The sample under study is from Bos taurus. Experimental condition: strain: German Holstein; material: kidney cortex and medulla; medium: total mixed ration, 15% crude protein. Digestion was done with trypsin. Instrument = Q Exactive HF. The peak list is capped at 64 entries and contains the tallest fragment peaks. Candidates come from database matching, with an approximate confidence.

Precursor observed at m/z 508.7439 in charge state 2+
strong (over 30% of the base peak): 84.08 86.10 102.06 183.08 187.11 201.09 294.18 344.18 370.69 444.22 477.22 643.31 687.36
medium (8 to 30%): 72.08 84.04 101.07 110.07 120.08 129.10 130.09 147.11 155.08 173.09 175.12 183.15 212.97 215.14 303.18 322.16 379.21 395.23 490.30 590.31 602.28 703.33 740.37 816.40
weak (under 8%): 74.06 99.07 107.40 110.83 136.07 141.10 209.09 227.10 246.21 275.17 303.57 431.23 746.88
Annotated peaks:
m/z 84.04: imm(E-H2O)
m/z 86.10: imm(L/I)
m/z 101.07: imm(Q)
m/z 102.06: a1
m/z 173.09: a2
m/z 175.12: y1
m/z 183.08: b2-H2O
m/z 201.09: b2
m/z 209.09: EP-H2O internal
m/z 227.10: EP internal
m/z 303.18: y2
m/z 344.18: y5++
m/z 477.22: y3
m/z 590.31: y4
m/z 687.36: y5
m/z 816.40: y6
Leading candidate: EAEPLC[Propionamide]QR (confident)
Calculated monoisotopic mass: 1015.4757 Da | Intensity explained: 46% | Precursor neutral mass: 1015.473 Da | Order not shown by the fragments: E1-A2